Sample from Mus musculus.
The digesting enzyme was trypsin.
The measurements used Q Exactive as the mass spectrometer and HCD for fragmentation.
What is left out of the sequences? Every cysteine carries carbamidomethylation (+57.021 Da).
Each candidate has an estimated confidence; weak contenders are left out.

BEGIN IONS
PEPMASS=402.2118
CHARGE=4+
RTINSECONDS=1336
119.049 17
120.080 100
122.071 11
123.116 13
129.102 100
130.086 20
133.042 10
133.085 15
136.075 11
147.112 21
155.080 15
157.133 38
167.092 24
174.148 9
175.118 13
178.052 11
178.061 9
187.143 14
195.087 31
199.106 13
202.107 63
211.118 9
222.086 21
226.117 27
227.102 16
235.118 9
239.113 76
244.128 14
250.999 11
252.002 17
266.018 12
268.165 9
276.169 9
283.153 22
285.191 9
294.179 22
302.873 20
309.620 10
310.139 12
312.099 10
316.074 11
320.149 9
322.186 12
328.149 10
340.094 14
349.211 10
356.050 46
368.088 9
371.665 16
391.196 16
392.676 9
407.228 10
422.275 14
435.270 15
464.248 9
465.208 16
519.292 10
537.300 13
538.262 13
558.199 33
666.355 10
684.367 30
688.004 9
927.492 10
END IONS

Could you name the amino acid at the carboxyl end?
K = lysine.

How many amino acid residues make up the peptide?
Number of residues: 13.

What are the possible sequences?
1. THPETLDKFDKFK	99%

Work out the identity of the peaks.
y1-H2O 129.102
immonium F 120.080
b2 239.113
y5 684.367
y2 294.179
y1 147.112
y1-NH3 130.086
internal DKF 391.196
b4 465.208
y3 422.275
internal FDKF 538.262
y4 537.300
internal PET-H2O 310.139
internal PET 328.149
y5-H2O 666.355
y7 927.492
y4-H2O 519.292
y7++ 464.248
y2-H2O 276.169
a2 211.118

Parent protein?
Myoglobin (Mb, P04247), residues 36 to 48.